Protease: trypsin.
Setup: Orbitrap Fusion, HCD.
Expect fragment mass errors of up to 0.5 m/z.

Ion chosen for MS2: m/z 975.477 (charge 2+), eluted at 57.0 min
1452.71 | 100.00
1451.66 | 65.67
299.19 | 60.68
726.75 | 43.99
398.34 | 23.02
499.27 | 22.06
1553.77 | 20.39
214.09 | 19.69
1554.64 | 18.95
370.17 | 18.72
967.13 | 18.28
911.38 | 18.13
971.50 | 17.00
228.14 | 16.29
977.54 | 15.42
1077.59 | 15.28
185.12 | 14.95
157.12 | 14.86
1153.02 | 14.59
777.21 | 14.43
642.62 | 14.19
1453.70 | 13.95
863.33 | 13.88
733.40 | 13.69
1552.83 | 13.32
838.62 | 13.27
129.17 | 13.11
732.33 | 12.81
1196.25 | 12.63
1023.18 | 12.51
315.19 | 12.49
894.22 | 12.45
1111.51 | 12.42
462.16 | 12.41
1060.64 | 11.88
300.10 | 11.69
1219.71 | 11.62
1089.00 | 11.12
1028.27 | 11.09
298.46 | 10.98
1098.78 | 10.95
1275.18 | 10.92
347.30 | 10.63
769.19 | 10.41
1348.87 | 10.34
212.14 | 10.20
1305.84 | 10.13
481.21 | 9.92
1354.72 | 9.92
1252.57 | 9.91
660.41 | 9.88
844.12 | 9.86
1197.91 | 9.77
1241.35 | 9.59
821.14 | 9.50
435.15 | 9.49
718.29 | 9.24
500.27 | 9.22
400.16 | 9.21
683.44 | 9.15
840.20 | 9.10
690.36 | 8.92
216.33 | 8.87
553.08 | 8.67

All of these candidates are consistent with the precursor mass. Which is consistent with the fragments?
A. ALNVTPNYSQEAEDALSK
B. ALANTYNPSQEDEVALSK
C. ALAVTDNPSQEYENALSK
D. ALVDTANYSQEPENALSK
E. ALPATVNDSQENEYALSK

Option A. Count the b and y ions that match: 13 for A, 5 for B, 3 for C, 4 for D and 4 for E.

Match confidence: 99%
Peak annotations: y13 1451.66 | b3 299.19 | y13 2+ 726.75 | b4 398.34 | b5 499.27 | a4 370.17 | y10 1077.59 | b2 185.12 | a2 157.12 | y7 733.40 | y14 1552.83 | y1-H2O 129.17 | y3 347.30 | b5-H2O 481.21 | y12 1354.72 | b5 13C 500.27